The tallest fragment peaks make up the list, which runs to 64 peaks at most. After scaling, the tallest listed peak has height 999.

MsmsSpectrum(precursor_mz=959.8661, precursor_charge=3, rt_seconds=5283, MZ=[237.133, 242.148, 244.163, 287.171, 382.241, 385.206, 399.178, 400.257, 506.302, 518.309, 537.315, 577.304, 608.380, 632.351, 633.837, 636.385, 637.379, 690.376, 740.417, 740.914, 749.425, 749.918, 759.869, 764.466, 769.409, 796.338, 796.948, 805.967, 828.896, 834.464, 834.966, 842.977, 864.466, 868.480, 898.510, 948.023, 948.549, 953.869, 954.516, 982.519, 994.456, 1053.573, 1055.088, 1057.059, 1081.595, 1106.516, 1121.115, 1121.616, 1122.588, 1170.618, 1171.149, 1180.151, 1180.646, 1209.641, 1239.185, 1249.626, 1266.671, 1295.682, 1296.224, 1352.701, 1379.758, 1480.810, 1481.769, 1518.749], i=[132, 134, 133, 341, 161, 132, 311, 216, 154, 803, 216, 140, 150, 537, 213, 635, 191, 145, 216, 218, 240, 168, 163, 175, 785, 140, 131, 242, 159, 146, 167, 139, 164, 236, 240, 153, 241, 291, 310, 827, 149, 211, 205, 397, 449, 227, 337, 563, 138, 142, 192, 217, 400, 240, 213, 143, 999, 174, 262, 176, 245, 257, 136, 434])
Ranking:
#1 TK[Carboxymethyl]LHVKPSISTFTLGQVNVHNPFVR, 0.70
Measured neutral mass: 2876.576 Da
Peak labels:
y11: 1266.671
y8: 982.519
y4: 518.309
y6: 769.409
y20²⁺+i: 1121.616
y5: 632.351
y9: 1081.595
b21²⁺: 1180.646
y19²⁺: 1057.059
y20²⁺: 1121.115
precursor-H2O³⁺: 953.869
y13: 1480.810
y12: 1379.758
b17²⁺: 948.549
y10: 1209.641
y7: 868.480
y13²⁺: 740.914
y11²⁺: 633.837
y22²⁺: 1239.185
b19²⁺: 1055.088
b5: 637.379
b13²⁺: 749.918
b15²⁺: 834.966
y12²⁺: 690.376
y11-NH3: 1249.626
y6²⁺: 385.206
HV internal: 237.133

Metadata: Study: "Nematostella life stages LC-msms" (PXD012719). The sample originates from Nematostella vectensis. The protease here was trypsin. Peptides were fragmented with HCD and the spectra were recorded on Q Exactive.